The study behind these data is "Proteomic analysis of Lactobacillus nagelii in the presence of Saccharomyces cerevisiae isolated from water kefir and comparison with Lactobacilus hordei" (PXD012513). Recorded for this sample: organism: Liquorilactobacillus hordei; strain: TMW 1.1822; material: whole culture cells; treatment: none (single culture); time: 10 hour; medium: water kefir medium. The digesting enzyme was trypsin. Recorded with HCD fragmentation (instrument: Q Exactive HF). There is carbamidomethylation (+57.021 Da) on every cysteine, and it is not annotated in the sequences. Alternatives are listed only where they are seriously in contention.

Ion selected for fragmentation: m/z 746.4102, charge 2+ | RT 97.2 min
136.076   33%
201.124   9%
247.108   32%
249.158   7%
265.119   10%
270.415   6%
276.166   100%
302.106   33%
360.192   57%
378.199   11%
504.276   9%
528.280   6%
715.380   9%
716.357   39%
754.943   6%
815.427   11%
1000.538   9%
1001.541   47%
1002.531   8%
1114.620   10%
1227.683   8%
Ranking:
1. YTLISVVPDIDTR [0.90]
Precursor error: +5.2 ppm; Bonds covered: 7 of 12; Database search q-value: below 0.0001; Source protein: 2-Cys peroxiredoxin (BSQ50_00540, A0A3S6QYD3); Protein positions: 45-57; Protein's organism: Liquorilactobacillus nagelii; Precursor neutral mass: 1490.806 Da; Residues whose order the peaks leave open: Y1-T2, S5-V6, P8-D9, I10-D11, T12-R13
Peak labels: imm. Y at 136.08; IS internal at 201.12; b2-H2O at 247.11; b2 at 265.12; y2 at 276.17; b3-H2O at 360.19; b3 at 378.20; y4 at 504.28; y6 at 716.36; y7 at 815.43; y9 at 1001.54; y10 at 1114.62; y11 at 1227.68